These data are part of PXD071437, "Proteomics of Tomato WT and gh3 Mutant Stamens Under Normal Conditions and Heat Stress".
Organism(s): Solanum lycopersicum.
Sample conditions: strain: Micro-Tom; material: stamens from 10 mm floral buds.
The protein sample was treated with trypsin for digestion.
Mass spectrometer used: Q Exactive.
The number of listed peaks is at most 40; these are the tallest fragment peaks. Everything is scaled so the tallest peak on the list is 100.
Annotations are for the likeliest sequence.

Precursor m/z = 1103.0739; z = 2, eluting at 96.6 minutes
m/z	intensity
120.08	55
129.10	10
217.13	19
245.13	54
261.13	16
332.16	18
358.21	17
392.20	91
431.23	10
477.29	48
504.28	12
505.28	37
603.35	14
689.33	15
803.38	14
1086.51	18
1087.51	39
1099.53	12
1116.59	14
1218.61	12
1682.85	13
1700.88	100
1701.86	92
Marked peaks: 504.28 (y5) | 603.35 (y6 +V) | 1116.59 (y11) | 1700.88 (y17) | 245.13 (b2 +FP) | 392.20 (b3 +F) | 505.28 (b4 +I) | 129.10 (y1-H2O) | 1682.85 (y17-H2O) | 217.13 (a2) | 477.29 (a4) | 358.21 (int(PFI)) | 120.08 (F immonium)
Assignment: FPFIPTTDVAGEVVEVGSNVK [90%]
Elemental formula: C101H157N23O32 | Calculated mass: 2204.1365 Da | Error: -1.5 ppm | Backbone bonds with an ion: 6 of 20 | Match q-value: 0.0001 | Precursor neutral mass: 2204.133 Da | Stretches of unproven order: F1-P2, P5-A10, G11-E15, G17-K21